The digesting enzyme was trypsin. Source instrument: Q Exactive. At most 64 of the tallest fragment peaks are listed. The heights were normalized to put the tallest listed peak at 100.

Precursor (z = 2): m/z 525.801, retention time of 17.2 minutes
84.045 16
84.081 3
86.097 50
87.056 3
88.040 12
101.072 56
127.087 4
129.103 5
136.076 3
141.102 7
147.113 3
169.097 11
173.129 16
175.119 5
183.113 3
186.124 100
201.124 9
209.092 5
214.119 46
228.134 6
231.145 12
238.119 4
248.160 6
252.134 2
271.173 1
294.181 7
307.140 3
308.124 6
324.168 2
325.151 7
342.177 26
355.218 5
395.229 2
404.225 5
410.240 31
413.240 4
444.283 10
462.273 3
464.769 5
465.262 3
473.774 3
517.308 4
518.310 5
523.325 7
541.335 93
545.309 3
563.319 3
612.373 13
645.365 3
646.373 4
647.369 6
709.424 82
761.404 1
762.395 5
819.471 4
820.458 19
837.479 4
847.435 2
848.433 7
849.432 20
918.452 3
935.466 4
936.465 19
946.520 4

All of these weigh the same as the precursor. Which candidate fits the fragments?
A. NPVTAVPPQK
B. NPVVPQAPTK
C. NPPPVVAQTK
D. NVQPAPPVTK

D

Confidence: 0.99
Labelled peaks: 84.045 imm. Q-NH3, 84.081 imm. K-NH3, 87.056 a1, 101.072 imm. Q, 129.103 y1-H2O, 141.102 int(PA-CO), 147.113 y1, 169.097 int(PA), 186.124 a2, 214.119 b2, 228.134 int(VQ), 248.160 y2, 271.173 y5 2+, 294.181 int(PPV), 324.168 b3-H2O, 325.151 b3-NH3, 342.177 b3, 355.218 y7 2+, 395.229 int(PPVT), 410.240 y8-H2O 2+, 444.283 y4, 462.273 int(PAPPV), 523.325 y5-H2O, 541.335 y5, 563.319 int(PAPPVT), 612.373 y6, 709.424 y7, 819.471 y8-H2O, 820.458 y8-NH3, 837.479 y8
Probable co-eluting peptide: LSSDQLTQR [z=2] - 175.119 y1, 201.124 b2, 404.225 y3, 517.308 y4, 645.365 y5, 847.435 y7